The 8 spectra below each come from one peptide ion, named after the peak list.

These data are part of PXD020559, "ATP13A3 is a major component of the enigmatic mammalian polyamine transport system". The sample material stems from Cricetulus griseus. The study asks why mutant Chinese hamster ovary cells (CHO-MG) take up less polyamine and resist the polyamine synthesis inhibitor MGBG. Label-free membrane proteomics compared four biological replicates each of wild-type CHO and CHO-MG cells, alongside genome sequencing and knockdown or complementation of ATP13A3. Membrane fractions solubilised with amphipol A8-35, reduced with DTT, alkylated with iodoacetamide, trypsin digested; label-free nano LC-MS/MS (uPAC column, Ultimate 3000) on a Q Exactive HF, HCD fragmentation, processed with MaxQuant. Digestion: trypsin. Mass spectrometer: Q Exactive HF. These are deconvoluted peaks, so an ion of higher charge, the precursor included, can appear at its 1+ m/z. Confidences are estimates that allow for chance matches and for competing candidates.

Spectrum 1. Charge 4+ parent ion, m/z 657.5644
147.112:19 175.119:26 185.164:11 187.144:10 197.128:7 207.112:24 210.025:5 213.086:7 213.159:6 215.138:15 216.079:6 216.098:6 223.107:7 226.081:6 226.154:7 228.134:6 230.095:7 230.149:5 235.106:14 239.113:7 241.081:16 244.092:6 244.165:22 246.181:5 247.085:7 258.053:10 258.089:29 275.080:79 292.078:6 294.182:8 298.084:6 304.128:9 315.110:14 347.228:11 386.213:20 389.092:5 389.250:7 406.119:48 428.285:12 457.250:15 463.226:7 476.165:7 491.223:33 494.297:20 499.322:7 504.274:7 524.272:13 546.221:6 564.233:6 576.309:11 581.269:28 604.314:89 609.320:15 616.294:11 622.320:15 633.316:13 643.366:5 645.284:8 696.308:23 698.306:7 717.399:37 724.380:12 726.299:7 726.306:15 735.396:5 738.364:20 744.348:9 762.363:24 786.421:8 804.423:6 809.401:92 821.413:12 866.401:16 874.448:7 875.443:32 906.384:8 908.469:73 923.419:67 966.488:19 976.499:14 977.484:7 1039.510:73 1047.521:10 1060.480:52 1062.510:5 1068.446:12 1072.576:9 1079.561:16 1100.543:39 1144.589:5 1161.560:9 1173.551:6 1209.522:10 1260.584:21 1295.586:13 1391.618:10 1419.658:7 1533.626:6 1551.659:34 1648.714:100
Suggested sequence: ELEHLLSQEEEENATLEEDNKK (very strong, 99%)
Chemical formula: C109H175N29O46
Precursor mass error: +1.5 ppm
Matched intensity: 21%
Backbone bonds with an ion: 12 of 21
Ions assigned: 147.11 (y1), 215.14 (a2), 389.25 (y3), 491.22 (b4-H2O), 504.27 (y4), 524.27 (y9 2+), 604.31 (b5-H2O), 616.29 (y5-NH3), 622.32 (b5), 633.32 (y5), 717.40 (b6-H2O), 735.40 (b6), 744.35 (y6-H2O), 762.36 (y6), 804.42 (b7-H2O), 875.44 (y7), 976.50 (y8), 1047.52 (y9), 1062.51 (b9-NH3), 1161.56 (y10), 1419.66 (y12)

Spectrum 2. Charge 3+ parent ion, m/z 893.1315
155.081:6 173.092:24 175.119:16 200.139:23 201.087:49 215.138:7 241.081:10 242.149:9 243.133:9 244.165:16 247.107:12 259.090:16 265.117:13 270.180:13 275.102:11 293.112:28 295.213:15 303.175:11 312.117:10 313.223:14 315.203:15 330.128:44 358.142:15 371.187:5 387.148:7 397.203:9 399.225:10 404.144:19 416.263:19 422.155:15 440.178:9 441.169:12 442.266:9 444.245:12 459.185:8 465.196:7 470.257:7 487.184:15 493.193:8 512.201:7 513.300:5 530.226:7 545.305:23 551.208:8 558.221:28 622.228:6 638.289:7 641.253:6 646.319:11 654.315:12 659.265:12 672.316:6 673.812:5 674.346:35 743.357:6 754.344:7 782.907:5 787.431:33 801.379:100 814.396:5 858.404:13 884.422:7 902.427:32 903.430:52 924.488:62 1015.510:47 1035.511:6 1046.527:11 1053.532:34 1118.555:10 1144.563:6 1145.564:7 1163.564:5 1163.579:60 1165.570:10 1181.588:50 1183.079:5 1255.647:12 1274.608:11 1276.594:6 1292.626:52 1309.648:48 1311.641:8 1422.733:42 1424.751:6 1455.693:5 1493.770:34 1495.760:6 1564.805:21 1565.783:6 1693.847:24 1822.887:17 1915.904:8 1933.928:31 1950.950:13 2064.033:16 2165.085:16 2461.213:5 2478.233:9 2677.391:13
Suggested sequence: AKLEATLQEEAAIQQEHLEELQR (very strong, 99%)
Chemical formula: C114H189N33O41
Precursor mass error: +0.3 ppm
Matched intensity: 61%
Backbone bonds with an ion: 21 of 22
Ions assigned: 155.08 (int. AT-H2O), 173.09 (int. AT), 175.12 (y1), 200.14 (b2), 201.09 (int. EA), 215.14 (int. TL), 241.08 (int. EE-H2O), 242.15 (int. LQ), 243.13 (int. LE), 259.09 (int. EE), 295.21 (b3-H2O), 303.18 (y2), 312.12 (int. EEA-H2O), 313.22 (b3), 330.13 (int. EEA), 387.15 (int. QEE), 416.26 (y3), 442.27 (b4), 513.30 (b5), 545.31 (y4), 646.32 (y10-H2O 2+), 674.35 (y5), 782.91 (y13 2+), 787.43 (y6), 903.43 (y15-NH3 2+), 924.49 (y7), 1035.51 (y8-H2O), 1053.53 (y8), 1118.56 (y19 2+), 1163.58 (y9-H2O), 1181.59 (y9), 1183.08 (y20 2+), 1255.65 (b12), 1292.63 (y10-NH3), 1309.65 (y10), 1422.73 (y11), 1493.77 (y12), 1564.81 (y13), 1693.85 (y14), 1822.89 (y15), 1933.93 (y16-NH3), 1950.95 (y16), 2064.03 (y17), 2165.09 (y18), 2461.21 (y21-NH3), 2478.23 (y21), 2677.39 (p)

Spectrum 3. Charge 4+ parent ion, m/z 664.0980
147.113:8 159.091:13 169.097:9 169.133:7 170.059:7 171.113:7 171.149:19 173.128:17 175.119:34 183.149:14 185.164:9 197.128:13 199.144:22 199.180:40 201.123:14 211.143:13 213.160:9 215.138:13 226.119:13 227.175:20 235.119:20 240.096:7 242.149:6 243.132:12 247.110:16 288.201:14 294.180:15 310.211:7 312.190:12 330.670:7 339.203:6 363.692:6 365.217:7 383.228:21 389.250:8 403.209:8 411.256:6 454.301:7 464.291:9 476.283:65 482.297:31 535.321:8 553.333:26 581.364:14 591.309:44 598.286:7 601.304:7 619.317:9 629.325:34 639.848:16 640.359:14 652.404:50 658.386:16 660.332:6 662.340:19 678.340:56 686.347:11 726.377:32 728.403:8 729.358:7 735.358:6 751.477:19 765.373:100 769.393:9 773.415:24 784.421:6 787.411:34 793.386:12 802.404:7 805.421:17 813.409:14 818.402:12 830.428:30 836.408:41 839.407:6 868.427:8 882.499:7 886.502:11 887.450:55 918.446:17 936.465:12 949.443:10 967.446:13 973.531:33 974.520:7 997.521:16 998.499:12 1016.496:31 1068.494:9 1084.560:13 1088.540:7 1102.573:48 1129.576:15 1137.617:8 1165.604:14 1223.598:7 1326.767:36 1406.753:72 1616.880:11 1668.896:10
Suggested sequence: VPLTAVAVMPAPHTSITMASSDSTLR (very strong, 99%)
Chemical formula: C114H193N31O37S2
Precursor mass error: +0.5 ppm
Matched intensity: 38%
Backbone bonds with an ion: 17 of 25
Ions assigned: 169.13 (a2), 175.12 (y1), 197.13 (b2), 242.15 (int. AVA), 288.20 (y2), 294.18 (int. PLT-H2O), 310.21 (b3), 312.19 (int. PLT), 330.67 (y6-H2O 2+), 383.23 (int. PLTA), 389.25 (y3), 403.21 (int. PAPH), 411.26 (b4), 454.30 (a5), 464.29 (b5-H2O), 476.28 (y4), 482.30 (b5), 553.33 (int. PLTAVA), 581.36 (b6), 591.31 (y5), 652.40 (b7), 660.33 (y6-H2O), 678.34 (y6), 751.48 (b8), 765.37 (y7), 793.39 (y15-H2O 2+), 818.40 (y8-H2O), 836.41 (y8), 949.44 (y9-H2O), 967.45 (y9), 1068.49 (y10), 1668.90 (b17-H2O)

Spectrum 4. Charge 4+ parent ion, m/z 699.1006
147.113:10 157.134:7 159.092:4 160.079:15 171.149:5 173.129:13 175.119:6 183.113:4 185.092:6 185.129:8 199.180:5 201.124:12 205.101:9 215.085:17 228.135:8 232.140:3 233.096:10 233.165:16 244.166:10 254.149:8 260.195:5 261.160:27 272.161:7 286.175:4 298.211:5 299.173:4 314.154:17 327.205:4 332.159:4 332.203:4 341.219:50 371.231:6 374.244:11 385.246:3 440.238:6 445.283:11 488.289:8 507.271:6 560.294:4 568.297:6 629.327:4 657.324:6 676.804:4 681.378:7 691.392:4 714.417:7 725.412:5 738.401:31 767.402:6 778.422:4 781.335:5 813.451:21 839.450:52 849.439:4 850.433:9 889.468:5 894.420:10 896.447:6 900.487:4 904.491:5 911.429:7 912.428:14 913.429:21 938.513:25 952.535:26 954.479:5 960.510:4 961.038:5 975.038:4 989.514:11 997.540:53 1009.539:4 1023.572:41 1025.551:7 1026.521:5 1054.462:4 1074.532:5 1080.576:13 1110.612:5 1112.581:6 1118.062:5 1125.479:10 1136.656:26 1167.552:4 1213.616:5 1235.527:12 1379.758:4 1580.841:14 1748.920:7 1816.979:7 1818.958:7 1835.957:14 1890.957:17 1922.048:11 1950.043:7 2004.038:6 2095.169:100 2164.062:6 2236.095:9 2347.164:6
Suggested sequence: MTVVQAC[+57.0215]IGGTHYHQIPSPDIFPPK (very strong, 99%)
Chemical formula: C126H193N33O35S2
Precursor mass error: -1.6 ppm
Matched intensity: 25%
Backbone bonds with an ion: 14 of 24
Ions assigned: 147.11 (y1), 205.10 (a2), 215.09 (b2-H2O), 228.14 (int. IGG), 233.10 (b2), 244.17 (y2), 299.17 (int. VQA), 314.15 (b3-H2O), 327.21 (int. VVQ), 332.16 (b3), 341.22 (y3), 488.29 (y4), 657.32 (int. PSPDIF), 813.45 (y7), 900.49 (y8), 997.54 (y9), 1110.61 (y10), 1118.06 (y20 2+), 1890.96 (y17), 2004.04 (y18), 2164.06 (y19)

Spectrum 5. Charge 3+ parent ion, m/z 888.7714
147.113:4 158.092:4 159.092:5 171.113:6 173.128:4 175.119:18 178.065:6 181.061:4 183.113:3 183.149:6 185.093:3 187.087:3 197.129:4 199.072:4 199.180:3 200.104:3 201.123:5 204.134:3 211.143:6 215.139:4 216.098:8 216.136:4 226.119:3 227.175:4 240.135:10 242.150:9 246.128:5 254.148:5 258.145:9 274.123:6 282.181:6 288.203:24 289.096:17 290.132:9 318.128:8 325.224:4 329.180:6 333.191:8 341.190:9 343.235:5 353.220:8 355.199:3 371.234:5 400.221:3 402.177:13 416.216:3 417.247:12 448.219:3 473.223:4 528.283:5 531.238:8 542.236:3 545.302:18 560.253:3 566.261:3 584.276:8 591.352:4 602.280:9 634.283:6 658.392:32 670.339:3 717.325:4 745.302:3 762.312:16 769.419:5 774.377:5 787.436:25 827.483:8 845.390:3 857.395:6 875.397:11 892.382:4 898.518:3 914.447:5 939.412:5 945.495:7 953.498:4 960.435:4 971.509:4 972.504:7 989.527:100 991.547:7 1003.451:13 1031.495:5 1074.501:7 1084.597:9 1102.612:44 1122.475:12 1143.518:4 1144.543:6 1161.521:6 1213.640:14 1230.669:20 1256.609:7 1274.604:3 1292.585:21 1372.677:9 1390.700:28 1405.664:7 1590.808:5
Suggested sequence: ASKEDAC[+57.0215]LQASLC[+57.0215]QLTTELQELR (very strong, 99%)
Chemical formula: C109H186N32O41S2
Precursor mass error: +1.1 ppm
Matched intensity: 66%
Backbone bonds with an ion: 18 of 22
Ions assigned: 158.09 (y1-NH3), 173.13 (int. SL-CO), 175.12 (y1), 183.11 (int. SL-H2O), 197.13 (int. LT-H2O), 200.10 (int. QA), 201.12 (int. SL), 215.14 (int. LT), 216.14 (int. SK), 240.14 (int. KE-H2O), 242.15 (int. LQ), 246.13 (int. C[+57.0215]L-CO), 258.15 (int. KE), 274.12 (int. C[+57.0215]L), 288.20 (y2), 289.10 (int. C[+57.0215]Q), 400.22 (y3-NH3), 416.22 (b4), 417.25 (y3), 528.28 (y4-NH3), 531.24 (b5), 545.30 (y4), 584.28 (b6-H2O), 602.28 (b6), 658.39 (y5), 762.31 (b7), 769.42 (y6-H2O), 787.44 (y6), 857.40 (b8-H2O), 875.40 (b8), 971.51 (y8-H2O), 972.50 (y8-NH3), 989.53 (y8), 1003.45 (b9), 1074.50 (b10), 1084.60 (y9-H2O), 1102.61 (y9), 1143.52 (b11-H2O), 1161.52 (b11), 1213.64 (y10-NH3), 1230.67 (y10), 1256.61 (b12-H2O), 1274.60 (b12), 1372.68 (y11-H2O), 1390.70 (y11), 1590.81 (y13)

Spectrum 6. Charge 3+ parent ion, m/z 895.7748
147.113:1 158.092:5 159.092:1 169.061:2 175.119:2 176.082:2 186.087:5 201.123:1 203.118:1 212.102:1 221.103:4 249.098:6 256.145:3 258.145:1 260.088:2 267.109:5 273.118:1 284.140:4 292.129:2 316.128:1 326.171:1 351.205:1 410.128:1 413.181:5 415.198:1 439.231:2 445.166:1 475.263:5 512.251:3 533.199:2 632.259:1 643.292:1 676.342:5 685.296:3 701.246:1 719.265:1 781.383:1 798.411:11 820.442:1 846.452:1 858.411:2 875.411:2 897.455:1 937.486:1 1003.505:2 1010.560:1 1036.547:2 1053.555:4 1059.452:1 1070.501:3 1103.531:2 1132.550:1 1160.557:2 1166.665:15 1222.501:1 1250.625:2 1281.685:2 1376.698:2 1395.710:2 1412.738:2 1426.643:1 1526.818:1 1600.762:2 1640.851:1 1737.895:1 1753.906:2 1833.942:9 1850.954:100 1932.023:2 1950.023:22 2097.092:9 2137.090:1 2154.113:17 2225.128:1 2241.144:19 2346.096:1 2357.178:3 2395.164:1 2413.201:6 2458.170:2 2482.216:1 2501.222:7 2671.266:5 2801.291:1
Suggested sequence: NASGDSGFVPNNIMDIVRPPESGVGR (very strong, 99%)
Chemical formula: C113H181N35O39S
Precursor mass error: +1.8 ppm
Matched intensity: 71%
Backbone bonds with an ion: 14 of 25
Ions assigned: 158.09 (a2), 169.06 (b2-NH3), 175.12 (y1), 186.09 (b2), 212.10 (int. PN), 260.09 (int. SGD), 273.12 (b3), 292.13 (int. SGF), 439.23 (int. PNNI), 445.17 (b5), 475.26 (y5), 685.30 (int. PNNIMD), 719.27 (b8-NH3), 781.38 (y8-NH3), 798.41 (y8), 937.49 (y9-NH3), 1036.55 (y10-NH3), 1166.67 (y11), 1250.63 (y24 2+), 1281.69 (y12), 1395.71 (y13-NH3), 1412.74 (y13), 1753.91 (y16), 1833.94 (y17-NH3), 1850.95 (y17), 1932.02 (y18-H2O), 1950.02 (y18), 2097.09 (y19), 2137.09 (y20-NH3), 2154.11 (y20), 2241.14 (y21), 2395.16 (y23-H2O), 2413.20 (y23), 2482.22 (y24-H2O)

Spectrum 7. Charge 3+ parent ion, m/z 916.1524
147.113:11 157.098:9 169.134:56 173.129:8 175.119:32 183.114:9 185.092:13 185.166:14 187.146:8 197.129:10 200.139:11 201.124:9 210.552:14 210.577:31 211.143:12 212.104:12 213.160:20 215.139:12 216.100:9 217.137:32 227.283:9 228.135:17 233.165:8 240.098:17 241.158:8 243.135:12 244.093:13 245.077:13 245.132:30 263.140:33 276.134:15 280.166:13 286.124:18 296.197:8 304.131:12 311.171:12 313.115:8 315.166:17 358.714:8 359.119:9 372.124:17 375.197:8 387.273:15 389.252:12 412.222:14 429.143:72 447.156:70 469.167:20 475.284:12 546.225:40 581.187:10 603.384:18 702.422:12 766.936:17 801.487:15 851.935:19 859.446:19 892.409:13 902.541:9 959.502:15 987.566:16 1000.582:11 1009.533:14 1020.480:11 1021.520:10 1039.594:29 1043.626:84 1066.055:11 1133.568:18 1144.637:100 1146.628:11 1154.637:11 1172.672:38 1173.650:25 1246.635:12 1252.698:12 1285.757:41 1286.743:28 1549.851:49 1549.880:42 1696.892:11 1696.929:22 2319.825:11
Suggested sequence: LMATMFQNLFPSINVHTVNLNTIK (strong, 90%)
Chemical formula: C124H200N32O34S2
Precursor mass error: +0.3 ppm
Matched intensity: 15%
Backbone bonds with an ion: 10 of 23
Ions assigned: 147.11 (y1), 217.14 (a2), 245.13 (b2), 475.28 (y4), 702.42 (y6), 766.94 (y14-NH3 2+), 801.49 (y7), 902.54 (y8), 1039.59 (y9), 1252.70 (y11), 1549.88 (y14), 1696.93 (y15)

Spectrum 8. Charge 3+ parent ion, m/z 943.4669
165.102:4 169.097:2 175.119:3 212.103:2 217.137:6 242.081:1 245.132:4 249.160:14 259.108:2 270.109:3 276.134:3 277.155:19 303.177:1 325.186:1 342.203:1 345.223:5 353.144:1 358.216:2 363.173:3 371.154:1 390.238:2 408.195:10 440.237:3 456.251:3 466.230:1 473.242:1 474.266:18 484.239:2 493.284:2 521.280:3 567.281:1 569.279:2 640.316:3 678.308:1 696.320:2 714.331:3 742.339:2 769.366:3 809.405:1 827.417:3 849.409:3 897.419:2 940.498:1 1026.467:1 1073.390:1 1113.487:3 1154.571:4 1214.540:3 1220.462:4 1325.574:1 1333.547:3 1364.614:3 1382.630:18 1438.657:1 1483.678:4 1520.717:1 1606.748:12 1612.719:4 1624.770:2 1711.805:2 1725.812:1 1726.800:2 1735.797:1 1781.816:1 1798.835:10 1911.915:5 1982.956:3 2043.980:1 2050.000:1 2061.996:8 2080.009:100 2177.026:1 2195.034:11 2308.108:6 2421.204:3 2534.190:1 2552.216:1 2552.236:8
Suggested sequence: YIMILDPAISSSGPAGSYRPYDEGLR (very strong, 99%)
Chemical formula: C126H194N32O40S
Precursor mass error: -2.2 ppm
Matched intensity: 72%
Backbone bonds with an ion: 15 of 25
Ions assigned: 169.10 (int. PA), 175.12 (y1), 217.14 (int. IM-CO), 245.13 (int. IM), 249.16 (a2), 277.16 (b2), 342.20 (int. ILD), 345.22 (y3), 358.22 (int. IMI), 408.20 (b3), 456.25 (y4-H2O), 473.24 (int. MILD), 474.27 (y4), 493.28 (a4), 521.28 (b4), 769.37 (y14 2+), 849.41 (y7), 1154.57 (y22 2+), 1520.72 (y14-NH3), 1606.75 (y15-H2O), 1624.77 (y15), 1711.81 (y16), 1781.82 (y17-NH3), 1798.84 (y17), 1911.92 (y18), 1982.96 (y19), 2062.00 (y20-H2O), 2080.01 (y20), 2177.03 (y21-H2O), 2195.03 (y21), 2308.11 (y22), 2421.20 (y23), 2552.24 (y24)